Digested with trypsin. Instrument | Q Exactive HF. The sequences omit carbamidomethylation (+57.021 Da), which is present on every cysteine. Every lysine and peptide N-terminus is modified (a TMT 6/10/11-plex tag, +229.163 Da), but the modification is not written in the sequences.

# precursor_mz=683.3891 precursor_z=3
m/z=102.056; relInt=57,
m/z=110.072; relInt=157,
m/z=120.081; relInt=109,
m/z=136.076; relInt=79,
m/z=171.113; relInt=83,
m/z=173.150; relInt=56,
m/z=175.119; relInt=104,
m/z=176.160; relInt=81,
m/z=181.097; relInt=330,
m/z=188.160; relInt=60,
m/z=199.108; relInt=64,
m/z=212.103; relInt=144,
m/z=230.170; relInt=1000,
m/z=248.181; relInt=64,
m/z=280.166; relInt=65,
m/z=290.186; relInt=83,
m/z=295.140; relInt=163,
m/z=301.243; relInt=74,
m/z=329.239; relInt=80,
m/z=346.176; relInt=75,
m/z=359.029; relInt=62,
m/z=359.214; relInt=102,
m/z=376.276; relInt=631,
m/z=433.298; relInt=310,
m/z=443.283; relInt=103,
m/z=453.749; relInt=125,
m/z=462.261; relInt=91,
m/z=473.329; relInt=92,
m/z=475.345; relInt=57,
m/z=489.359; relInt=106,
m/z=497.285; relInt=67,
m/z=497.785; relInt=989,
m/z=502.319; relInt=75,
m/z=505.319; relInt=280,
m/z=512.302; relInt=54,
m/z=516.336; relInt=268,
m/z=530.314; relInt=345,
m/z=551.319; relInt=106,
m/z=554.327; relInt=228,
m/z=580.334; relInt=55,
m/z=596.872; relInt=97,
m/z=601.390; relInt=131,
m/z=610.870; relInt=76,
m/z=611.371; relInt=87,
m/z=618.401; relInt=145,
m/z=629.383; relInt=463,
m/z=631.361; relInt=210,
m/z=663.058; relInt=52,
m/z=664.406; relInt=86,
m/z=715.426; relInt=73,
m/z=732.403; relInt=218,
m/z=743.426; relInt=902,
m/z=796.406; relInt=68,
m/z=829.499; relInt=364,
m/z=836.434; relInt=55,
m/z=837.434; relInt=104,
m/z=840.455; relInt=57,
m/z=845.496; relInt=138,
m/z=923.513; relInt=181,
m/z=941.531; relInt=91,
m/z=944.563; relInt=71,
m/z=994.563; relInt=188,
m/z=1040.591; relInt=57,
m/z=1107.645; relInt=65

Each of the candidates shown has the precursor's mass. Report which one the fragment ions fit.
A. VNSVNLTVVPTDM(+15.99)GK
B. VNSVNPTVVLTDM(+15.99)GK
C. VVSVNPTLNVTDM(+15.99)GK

Selected: B, VNSVNPTVVLTDM(+15.99)GK.

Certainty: near certain, 99%
Peak assignments: 230.17 cleaved tag; 301.24 a1; 329.24 b1; 376.28 y1; 433.30 y2; 443.28 b2; 502.32 a3; 512.30 b3-H2O; 516.34 y3-CH4SO; 530.31 b3; 580.33 y3; 601.39 a4; 611.37 b4-H2O; 629.38 b4; 631.36 y4-CH4SO; 743.43 b5; 796.41 y5; 845.50 y6-CH4SO; 923.51 b7-H2O; 941.53 b7; 944.56 y7-CH4SO; 1040.59 b8
Probable co-eluting peptide: EYKDIIPNIEK, 3+, precursor 683.75. Ions: 505.32 y2; 618.40 y3; 829.50 y5; 994.56 b4; 1107.65 b5